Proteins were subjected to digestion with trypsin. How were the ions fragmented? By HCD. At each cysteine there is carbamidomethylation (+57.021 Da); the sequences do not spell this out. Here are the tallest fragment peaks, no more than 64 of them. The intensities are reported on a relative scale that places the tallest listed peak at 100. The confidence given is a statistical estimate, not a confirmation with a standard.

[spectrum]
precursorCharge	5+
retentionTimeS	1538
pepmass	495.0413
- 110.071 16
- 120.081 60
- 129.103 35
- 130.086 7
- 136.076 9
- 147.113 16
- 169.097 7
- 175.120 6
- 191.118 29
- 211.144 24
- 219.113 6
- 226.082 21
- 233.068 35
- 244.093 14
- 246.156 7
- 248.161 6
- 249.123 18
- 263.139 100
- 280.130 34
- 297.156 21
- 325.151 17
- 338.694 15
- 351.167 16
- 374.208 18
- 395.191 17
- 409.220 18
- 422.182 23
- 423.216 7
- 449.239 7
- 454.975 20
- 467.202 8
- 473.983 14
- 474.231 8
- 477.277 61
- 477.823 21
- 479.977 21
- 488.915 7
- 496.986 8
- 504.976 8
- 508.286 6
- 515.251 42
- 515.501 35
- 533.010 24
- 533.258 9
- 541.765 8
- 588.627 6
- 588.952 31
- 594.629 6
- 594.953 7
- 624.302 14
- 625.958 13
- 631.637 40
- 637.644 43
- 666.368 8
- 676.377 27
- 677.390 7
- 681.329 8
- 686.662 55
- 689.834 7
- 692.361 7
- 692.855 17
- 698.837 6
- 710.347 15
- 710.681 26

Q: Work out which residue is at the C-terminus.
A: K, lysine.

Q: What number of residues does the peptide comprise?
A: 21 residues in total.

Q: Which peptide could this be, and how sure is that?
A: ENVAFEQEKEGKSNEKNDFTK
Assignment confidence: 0.99
Other possibilities: none in contention

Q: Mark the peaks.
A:
F immonium 120.081
y1-H2O 129.103
y1-NH3 130.086
y1 147.113
b2-H2O 226.082
b2 244.093
y2 248.161
b3-H2O 325.151
y11+++ 423.216
internal EQEK 515.251
y9++ 541.765
y15+++ 594.629
y5 624.302
y16+++ 637.644
y17+++ 686.662
y12-H2O++ 689.834
y12++ 698.837
y18+++ 710.347
y18+++ isotope 710.681

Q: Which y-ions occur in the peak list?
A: y1, y2, y5, y9, y11, y12, y15, y16, y17 and y18.

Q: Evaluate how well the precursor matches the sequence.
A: Referenced to the computed m/z of 495.0395, the error is +3.6 ppm.

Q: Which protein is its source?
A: Serine beta-lactamase-like protein LACTB, mitochondrial (LACTB, P83111), residues 244 to 264.